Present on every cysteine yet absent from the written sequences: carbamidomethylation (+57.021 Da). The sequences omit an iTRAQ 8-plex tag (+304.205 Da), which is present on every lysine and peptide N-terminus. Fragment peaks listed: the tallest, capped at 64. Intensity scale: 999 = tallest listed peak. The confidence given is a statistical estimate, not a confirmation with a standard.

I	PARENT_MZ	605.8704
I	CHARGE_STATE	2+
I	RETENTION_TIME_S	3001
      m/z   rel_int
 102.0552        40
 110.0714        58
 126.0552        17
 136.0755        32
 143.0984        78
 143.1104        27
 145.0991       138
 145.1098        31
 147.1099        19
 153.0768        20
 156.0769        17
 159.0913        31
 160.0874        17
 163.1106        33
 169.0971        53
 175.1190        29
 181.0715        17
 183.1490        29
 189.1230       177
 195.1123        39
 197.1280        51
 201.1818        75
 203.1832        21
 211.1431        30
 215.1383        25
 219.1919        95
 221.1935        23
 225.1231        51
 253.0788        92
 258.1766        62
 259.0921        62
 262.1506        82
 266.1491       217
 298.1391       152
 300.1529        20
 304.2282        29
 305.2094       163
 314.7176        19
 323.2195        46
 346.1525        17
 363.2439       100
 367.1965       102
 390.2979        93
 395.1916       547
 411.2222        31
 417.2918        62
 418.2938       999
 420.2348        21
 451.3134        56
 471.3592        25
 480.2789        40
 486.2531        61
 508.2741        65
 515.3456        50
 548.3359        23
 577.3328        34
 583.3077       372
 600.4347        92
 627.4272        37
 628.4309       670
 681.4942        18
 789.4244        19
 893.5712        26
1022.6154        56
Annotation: 189.1230 y2 +LG | 486.2531 y5 +PAE | 583.3077 y6 +P | 418.2938 b1 +I | 515.3456 b2 +P | 628.4309 b3 +L | 893.5712 b6 +PPA | 1022.6154 b7 +E | 300.1529 y3-H2O | 390.2979 a1 | 600.4347 a3 | 169.0971 internal-PA | 183.1490 internal-PL-CO | 195.1123 internal-PP | 211.1431 internal-PL | 266.1491 internal-PPA | 298.1391 internal-PAE | 395.1916 internal-PPAE | 411.2222 internal-PAEL | 508.2741 internal-PPAEL | 102.0552 imm. E | 305.2094 whole tag
Top hit: IPLPPAELG, 0.99
Modifications: only the fixed ones; Calculated monoisotopic mass: 1209.7276 Da; Bond coverage: 6 of 8; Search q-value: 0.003; Protein match: SMB domain-containing protein (C7M84_007114, A0A3R7STI2); Residues: 132-140; Observed mass: 1209.726 Da; Peptide ends: one end was not made by the enzyme; Order not fixed by the main ion series: P5-A6, L8-G9

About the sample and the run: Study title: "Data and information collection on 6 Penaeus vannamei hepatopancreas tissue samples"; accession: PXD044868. The specimen is from Penaeus vannamei. Recorded for this sample: material: hepatopancreas; treatment: white spot syndrome virus infection; time: 12 h post infection. Digestion was done with trypsin. Acquired on Q Exactive HF.